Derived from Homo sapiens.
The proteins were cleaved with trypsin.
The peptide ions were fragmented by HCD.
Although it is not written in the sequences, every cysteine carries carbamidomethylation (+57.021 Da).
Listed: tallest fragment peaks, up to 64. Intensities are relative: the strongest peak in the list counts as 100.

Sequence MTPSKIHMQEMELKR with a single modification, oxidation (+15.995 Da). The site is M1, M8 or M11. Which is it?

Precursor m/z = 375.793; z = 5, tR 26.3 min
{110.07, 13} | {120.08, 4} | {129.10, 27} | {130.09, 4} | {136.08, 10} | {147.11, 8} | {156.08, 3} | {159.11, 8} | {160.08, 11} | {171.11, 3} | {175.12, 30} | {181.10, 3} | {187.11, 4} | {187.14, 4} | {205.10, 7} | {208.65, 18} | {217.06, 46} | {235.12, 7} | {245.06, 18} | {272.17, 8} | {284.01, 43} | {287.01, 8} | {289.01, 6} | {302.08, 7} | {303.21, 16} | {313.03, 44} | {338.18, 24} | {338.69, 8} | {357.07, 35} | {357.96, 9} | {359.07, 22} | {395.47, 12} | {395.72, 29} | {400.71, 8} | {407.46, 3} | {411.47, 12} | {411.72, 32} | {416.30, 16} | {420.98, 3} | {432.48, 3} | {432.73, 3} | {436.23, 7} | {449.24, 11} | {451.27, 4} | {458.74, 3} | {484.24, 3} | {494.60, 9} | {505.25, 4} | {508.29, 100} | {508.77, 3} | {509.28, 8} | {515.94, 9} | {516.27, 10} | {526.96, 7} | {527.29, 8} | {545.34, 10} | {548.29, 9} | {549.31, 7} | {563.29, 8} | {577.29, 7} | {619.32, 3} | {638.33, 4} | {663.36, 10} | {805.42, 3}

Localization to M8 is in line with y(5)++ at 338.69 and y(6) at 805.42; localization to M11 is not. Judged by y(12)+++ at 515.94 and y(13)+++ at 548.29, the fit is to M8 and not to M1. The modification is located at M8, i.e. MTPSKIHM[Oxidation]QEMELKR.

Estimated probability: 0.85
Not ruled out: M[Oxidation]TPSKIHMQEMELKR (0.10)
What each peak is, assuming the first:
- 110.07: immonium H
- 175.12: y(1)
- 205.10: a(2)
- 208.65: y(3)++
- 303.21: y(2)
- 338.69: y(5)++
- 416.30: y(3)
- 458.74: y(7)-NH3++
- 515.94: y(12)+++
- 516.27: y(12)+++ 13C
- 545.34: y(4)
- 548.29: y(13)+++
- 805.42: y(6)